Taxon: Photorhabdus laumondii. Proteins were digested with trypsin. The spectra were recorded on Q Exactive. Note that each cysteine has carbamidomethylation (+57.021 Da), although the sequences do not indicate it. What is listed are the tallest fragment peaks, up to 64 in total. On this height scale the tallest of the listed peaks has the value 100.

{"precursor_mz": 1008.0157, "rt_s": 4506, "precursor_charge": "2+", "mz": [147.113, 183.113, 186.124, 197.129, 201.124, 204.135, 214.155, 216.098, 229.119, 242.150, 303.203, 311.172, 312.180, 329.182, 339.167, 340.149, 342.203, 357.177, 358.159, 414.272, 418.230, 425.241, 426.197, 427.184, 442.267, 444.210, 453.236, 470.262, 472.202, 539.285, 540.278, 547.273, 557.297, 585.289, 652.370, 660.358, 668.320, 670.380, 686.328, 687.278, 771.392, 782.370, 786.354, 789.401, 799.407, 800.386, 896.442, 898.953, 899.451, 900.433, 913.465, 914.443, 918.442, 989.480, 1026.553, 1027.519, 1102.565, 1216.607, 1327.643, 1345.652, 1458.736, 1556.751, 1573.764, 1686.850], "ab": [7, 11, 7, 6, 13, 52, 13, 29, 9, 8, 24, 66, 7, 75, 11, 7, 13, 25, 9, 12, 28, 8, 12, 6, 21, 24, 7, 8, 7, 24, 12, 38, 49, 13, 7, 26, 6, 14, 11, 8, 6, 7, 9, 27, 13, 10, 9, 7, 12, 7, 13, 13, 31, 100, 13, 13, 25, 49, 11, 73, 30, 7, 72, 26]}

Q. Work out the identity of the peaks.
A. 147.113 = y1 | 183.113 = b2-H2O | 186.124 = y2-H2O | 201.124 = b2 | 204.135 = y2 | 214.155 = int(QI-CO) | 216.098 = int(SQ) | 229.119 = int(ID) | 242.150 = int(QI) | 303.203 = y3 | 311.172 = b3-H2O | 312.180 = b3-H2O isotope | 329.182 = b3 | 340.149 = int(DIE-H2O) | 342.203 = int(IDI) | 357.177 = int(QID) | 358.159 = int(DIE) | 414.272 = a4 | 418.230 = y4 | 425.241 = b4-NH3 | 442.267 = b4 | 444.210 = int(SQID) | 470.262 = int(QIDI) | 472.202 = int(DIEN) | 539.285 = b5-H2O | 547.273 = y5 | 557.297 = b5 | 652.370 = b6-H2O | 660.358 = y6 | 670.380 = b6 | 771.392 = y7-H2O | 789.401 = y7 | 896.442 = b8-NH3 | 898.953 = y16-H2O 2+ | 899.451 = y16-NH3 2+ | 900.433 = y8-H2O | 913.465 = b8 | 918.442 = y8 | 989.480 = y9 | 1026.553 = b9 | 1102.565 = y10 | 1216.607 = y11 | 1327.643 = y12-H2O | 1345.652 = y12 | 1458.736 = y13 | 1573.764 = y14 | 1686.850 = y15

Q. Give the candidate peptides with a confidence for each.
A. LSQIDIENIAEEIEDVGK (confidence 99%)

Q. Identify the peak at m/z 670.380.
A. m/z 670.380 = b6; the first 6 residues (LSQIDI), charge 1+.

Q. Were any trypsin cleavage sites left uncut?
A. Missed cleavages: none.